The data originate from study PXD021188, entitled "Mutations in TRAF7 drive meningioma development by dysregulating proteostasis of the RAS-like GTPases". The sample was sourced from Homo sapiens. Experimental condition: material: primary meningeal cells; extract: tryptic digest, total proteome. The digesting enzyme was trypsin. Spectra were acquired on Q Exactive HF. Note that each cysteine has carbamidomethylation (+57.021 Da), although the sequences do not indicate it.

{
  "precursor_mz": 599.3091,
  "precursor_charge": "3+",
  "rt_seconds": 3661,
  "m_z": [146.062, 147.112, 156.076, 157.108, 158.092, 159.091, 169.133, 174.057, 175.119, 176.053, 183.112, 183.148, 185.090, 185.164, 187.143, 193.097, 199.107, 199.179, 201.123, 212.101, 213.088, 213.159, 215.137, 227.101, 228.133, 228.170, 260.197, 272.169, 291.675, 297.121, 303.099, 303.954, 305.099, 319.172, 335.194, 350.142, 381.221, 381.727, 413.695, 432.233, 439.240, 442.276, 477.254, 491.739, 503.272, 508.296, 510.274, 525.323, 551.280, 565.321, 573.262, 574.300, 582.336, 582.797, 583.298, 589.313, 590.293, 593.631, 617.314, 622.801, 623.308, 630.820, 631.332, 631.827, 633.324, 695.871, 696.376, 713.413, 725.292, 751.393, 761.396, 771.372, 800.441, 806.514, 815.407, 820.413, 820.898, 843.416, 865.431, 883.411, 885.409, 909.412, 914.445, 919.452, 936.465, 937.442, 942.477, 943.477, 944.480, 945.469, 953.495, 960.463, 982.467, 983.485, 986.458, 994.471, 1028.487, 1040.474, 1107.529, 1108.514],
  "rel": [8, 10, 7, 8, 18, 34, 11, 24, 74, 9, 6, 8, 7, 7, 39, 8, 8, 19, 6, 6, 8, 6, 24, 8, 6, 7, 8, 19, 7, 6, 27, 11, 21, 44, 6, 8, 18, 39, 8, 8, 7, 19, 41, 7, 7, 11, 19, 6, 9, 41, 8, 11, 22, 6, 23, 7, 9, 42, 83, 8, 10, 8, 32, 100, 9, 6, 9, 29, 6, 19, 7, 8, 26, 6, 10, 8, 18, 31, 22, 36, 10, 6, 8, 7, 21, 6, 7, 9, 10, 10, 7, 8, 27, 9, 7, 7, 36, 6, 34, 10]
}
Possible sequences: {"RFQANPEANWGPRPR": "near certain, 99%"}
Mods: none
Molecular formula: C79H118N28O21
Precursor mass error: +1.6 ppm
Matched intensity: 37%
Bond coverage: 11 of 14
Organism: Homo sapiens
Precursor neutral mass: 1794.905 Da
Order taken from the database: F2-Q3, P6-E7, P12-R13
Annotated peaks:
157.11 → y1-H2O
158.09 → y1-NH3
159.09 → imm. W
175.12 → y1
272.17 → y2
291.68 → y5(2+)
413.70 → b7-NH3(2+)
432.23 → b3
477.25 → y8(2+)
503.27 → b4
508.30 → y4-NH3
525.32 → y4
565.32 → y5-NH3
582.34 → y5
590.29 → y10(2+)
593.63 → parent-NH3(3+)
617.31 → b5
751.39 → y6-NH3
815.41 → a7
820.41 → y14(2+)
843.42 → b7
865.43 → y7-NH3
914.45 → b8
936.47 → y8-NH3
953.50 → y8
1028.49 → b9